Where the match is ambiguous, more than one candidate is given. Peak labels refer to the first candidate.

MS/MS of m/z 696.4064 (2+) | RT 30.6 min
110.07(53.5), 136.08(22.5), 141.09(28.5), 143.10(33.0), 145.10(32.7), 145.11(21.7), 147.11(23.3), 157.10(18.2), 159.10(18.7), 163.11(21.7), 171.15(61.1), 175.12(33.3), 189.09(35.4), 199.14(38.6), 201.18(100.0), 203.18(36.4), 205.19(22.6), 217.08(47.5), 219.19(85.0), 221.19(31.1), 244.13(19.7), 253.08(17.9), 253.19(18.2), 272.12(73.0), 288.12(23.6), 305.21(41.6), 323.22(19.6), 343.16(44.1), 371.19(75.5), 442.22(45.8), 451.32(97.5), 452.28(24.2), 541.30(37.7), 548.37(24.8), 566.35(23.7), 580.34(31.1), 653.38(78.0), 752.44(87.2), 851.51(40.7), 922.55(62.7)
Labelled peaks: 451.32 is y1; 566.35 is y2; 653.38 is y3; 752.44 is y4; 851.51 is y5; 922.55 is y6; 199.14 is b2; 371.19 is b4; 541.30 is b6; 171.15 is a2; 272.12 is internal-VDG; 343.16 is internal-DGVA
Peptide: VVDGVAVVSDK[+304.2054] 99%
Formula: C54[13C]7H106N15[15N]O20
Error: +0.6 ppm
Explained intensity: 44%
Cleavages seen: 8 of 10
Species: Penaeus vannamei
Neutral mass: 1390.798 Da
Order not shown by the fragments: D3-G4

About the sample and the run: This one is from Penaeus vannamei. The sample: material: hepatopancreas; treatment: white spot syndrome virus infection; time: 12 h post infection. Digestion was done with trypsin. Mass spectrometer used: Q Exactive HF.